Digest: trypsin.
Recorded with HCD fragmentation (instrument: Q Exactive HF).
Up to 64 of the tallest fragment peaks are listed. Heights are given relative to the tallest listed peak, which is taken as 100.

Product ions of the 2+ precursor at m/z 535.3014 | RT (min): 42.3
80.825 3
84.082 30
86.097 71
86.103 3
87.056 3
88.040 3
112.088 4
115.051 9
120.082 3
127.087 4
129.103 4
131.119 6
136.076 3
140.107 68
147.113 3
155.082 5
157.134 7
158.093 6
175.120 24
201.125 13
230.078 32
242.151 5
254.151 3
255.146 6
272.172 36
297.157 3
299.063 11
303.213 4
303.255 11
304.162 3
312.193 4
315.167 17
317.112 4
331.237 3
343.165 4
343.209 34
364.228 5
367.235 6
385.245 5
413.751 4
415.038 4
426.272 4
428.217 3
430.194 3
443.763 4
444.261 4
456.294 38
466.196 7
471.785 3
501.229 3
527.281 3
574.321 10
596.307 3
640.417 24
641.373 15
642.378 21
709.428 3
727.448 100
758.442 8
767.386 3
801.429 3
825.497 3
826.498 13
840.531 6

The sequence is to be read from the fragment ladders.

A precursor at m/z 535.3014 with charge 2+ means a neutral mass of 1068.588 Da.

Stepping through the y ions from the C-terminus, beginning from water plus a proton (19.018):
y1 175.120: +156.102 = R
y2 272.172: +97.052 = P
y3 343.209: +71.037 = A
y4 456.294: +113.085 = L/I
y ion 640.417: +184.123 = possibly A + L/I (order not shown)
y ion 727.448: +87.031 = S
y ion 840.531: +113.083 = L/I
End of the y ladder to MH+: 229.06 = possibly D + N (order not shown)

b series, read from the N-terminus, starting from a proton (1.007):
b ion 115.051: +114.044 = perhaps N, or G + G
b ion 230.078: +115.027 = D
b ion 343.165: +113.087 = L/I
b ion 430.194: +87.029 = S

Combined: (114.044 Da)DLS(184.123 Da)LAPR. These steps give only the mass of each gap. L stands for leucine or isoleucine, which have the same mass.

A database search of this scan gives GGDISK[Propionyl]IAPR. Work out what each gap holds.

GG weighs 114.043, for the gap of 114.044.
K[Propionyl] weighs 184.121, for the gap of 184.123.
Its calculated mass is 1068.593 Da, and the precursor gives 1068.588.

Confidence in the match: good, 90%
Fragment annotation:
- 86.097: imm L/I
- 87.056: a2
- 88.040: imm D
- 112.088: imm R-NH3
- 115.051: b2
- 158.093: y1-NH3
- 175.120: y1
- 201.125: internal IS
- 230.078: b3
- 255.146: y2-NH3
- 272.172: y2
- 315.167: a4
- 343.165: b4
- 343.209: y3
- 364.228: y6++
- 367.235: internal ISK[Propionyl]-H2O
- 385.245: internal ISK[Propionyl]
- 430.194: b5
- 456.294: y4
- 596.307: b6-H2O
- 640.417: y5
- 727.448: y6
- 840.531: y7